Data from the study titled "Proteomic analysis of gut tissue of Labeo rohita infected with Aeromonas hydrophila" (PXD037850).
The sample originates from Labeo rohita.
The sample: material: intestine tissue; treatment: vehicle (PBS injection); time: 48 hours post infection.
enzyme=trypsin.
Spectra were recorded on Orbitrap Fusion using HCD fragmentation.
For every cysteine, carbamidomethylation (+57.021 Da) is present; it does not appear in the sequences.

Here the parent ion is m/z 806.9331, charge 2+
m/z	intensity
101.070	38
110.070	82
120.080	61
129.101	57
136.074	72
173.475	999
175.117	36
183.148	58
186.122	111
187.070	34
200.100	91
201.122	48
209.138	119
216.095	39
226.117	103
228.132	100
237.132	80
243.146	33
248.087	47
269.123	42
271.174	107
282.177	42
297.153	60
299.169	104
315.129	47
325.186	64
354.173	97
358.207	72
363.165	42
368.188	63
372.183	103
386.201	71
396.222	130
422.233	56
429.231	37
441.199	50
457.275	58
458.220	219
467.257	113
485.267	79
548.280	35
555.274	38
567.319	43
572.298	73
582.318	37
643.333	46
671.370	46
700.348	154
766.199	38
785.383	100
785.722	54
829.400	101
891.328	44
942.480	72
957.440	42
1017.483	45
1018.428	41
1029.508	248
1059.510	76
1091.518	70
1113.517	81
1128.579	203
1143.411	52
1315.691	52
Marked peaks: {"643.333": "y6", "829.400": "y8", "1128.579": "y11", "216.095": "b2", "386.201": "b4", "485.267": "b5", "572.298": "b6", "129.101": "y1-H2O", "269.123": "b3-H2O", "368.188": "b4-H2O", "467.257": "b5-H2O", "555.274": "b6-NH3", "101.070": "a1", "358.207": "a4", "457.275": "a5"}
Ranked matches:
#1 QSAVVSLVADSPSPQK, probability 85%
#2 other, probability 15%
Chemical formula: C69H117N19O25
Calculated monoisotopic mass: 1611.8468 Da
Error: +3.0 ppm
Explained intensity: 19%
Bond coverage: 6 of 15
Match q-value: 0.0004
Residues whose order the peaks leave open: Q1-S2, A3-V4, L7-V8, A9-D10, S11-K16